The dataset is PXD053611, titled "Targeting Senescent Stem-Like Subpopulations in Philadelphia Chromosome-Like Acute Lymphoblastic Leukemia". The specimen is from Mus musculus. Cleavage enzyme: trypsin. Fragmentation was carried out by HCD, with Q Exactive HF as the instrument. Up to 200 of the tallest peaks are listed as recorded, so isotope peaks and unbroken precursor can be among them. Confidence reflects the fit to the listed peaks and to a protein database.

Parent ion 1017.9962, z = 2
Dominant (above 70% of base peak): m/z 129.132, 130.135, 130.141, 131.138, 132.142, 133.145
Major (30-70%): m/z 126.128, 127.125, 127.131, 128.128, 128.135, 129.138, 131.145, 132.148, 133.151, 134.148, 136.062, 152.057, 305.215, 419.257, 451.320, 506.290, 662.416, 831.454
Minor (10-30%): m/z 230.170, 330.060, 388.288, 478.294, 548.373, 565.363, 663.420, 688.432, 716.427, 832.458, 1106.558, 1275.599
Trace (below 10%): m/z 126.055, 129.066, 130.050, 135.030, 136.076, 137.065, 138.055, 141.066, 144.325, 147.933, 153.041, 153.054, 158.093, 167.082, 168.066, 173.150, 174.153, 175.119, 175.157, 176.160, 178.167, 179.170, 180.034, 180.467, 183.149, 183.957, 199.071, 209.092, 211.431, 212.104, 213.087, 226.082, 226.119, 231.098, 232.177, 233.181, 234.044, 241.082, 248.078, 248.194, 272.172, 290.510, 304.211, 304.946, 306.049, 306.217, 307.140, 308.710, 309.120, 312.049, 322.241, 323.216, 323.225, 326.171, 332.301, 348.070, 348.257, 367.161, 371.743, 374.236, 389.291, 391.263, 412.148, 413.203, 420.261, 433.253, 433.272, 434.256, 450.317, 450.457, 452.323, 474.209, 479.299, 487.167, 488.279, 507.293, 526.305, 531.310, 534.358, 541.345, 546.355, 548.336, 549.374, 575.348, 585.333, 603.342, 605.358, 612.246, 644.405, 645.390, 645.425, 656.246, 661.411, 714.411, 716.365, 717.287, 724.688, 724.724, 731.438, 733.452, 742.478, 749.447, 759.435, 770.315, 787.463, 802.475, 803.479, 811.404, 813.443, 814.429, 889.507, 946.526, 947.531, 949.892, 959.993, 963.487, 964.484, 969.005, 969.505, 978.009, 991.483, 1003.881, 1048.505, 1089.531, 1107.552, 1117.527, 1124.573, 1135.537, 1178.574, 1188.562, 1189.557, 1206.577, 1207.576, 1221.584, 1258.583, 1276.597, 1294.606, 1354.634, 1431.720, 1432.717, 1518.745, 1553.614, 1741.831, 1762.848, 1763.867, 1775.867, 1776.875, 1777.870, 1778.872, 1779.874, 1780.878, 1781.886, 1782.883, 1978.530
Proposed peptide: (+304.21)-NSPLDC(+57.02)GSAS(+79.97)PNK(+304.21)
Probability correct: 99%
Modifications: a TMTpro tag on the N-terminus, carbamidomethylation on C6, phosphorylation on S10 and a TMTpro tag on K13
Monoisotopic mass: 2033.9739 Da
Precursor mass error: +2.0 ppm
Bonds covered: 12 of 12
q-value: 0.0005
Source protein: Ankyrin repeat domain-containing protein 17 (Ankrd17, Q99NH0)
Position in protein: 2054-2066
Species: Mus musculus
Order not shown by the fragments: none
Interpreted peaks: 126.128 [tag reporter] | 127.125 [tag reporter] | 127.131 [tag reporter] | 128.128 [tag reporter] | 128.135 [tag reporter] | 129.132 [tag reporter] | 129.138 [tag reporter] | 130.135 [tag reporter] | 130.141 [tag reporter] | 131.138 [tag reporter] | 131.145 [tag reporter] | 132.142 [tag reporter] | 132.148 [tag reporter] | 133.145 [tag reporter] | 133.151 [tag reporter] | 134.148 [tag reporter] | 212.104 [PN internal] | 305.215 [cleaved tag] | 306.217 [cleaved tag isotope] | 326.171 [PLD internal] | 391.263 [a1] | 413.203 [SPLD internal] | 419.257 [b1] | 420.261 [b1 isotope] | 451.320 [y1] | 452.323 [y1 isotope] | 478.294 [a2] | 479.299 [a2 isotope] | 488.279 [b2-H2O] | 506.290 [b2] | 507.293 [b2 isotope] | 548.336 [y2-NH3] | 565.363 [y2] | 575.348 [a3] | 585.333 [b3-H2O] | 603.342 [b3] | 644.405 [y3-H2O] | 645.390 [y3-NH3] | 662.416 [y3] | 663.420 [y3 isotope] | 688.432 [a4] | 716.365 [y11-H3PO4++] | 716.427 [b4] | 731.438 [y4-H3PO4] | 802.475 [y5-H3PO4] | 803.479 [y5-H3PO4 isotope] | 811.404 [y4-H2O] | 813.443 [b5-H2O] | 814.429 [b5-NH3] | 831.454 [b5] | 832.458 [b5 isotope] | 889.507 [y6-H3PO4] | 946.526 [y7-H3PO4] | 947.531 [y7-H3PO4 isotope] | 963.487 [a6] | 964.484 [a6 isotope] | 969.005 [parent-H3PO4++] | 969.505 [parent-H3PO4++ isotope] | 991.483 [b6] | 1048.505 [b7] | 1106.558 [y8-H3PO4] | 1107.552 [y8-H3PO4 isotope] | 1117.527 [b8-H2O] | 1135.537 [b8] | 1178.574 [a9] | 1188.562 [b9-H2O] | 1189.557 [b9-H2O isotope] | 1206.577 [b9] | 1207.576 [b9 isotope] | 1221.584 [y9-H3PO4] | 1275.599 [b10-H3PO4] | 1276.597 [b10-H3PO4 isotope] | 1431.720 [y11-H3PO4] | 1432.717 [y11-H3PO4 isotope] | 1518.745 [y12-H3PO4]